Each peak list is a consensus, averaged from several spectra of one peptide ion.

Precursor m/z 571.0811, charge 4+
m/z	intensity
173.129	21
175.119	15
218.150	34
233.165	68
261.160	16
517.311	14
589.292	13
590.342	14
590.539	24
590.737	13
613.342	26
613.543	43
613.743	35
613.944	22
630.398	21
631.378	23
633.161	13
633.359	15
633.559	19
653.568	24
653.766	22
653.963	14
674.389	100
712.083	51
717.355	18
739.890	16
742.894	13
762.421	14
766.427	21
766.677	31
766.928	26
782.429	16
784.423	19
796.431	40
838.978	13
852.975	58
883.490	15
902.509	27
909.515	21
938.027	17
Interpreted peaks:
218.15 → y2
233.17 → a2
261.16 → b2
631.38 → y17^3
674.39 → y18^3
712.08 → y19^3
739.89 → b12-NH3^2
Rank 1: FLELVHRLDRDTSGVLLVAK
Est. probability: 60%
Other contenders: something unlisted [40%]

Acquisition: The sample analysed here came from Escherichia coli. Peptide fragmentation: HCD.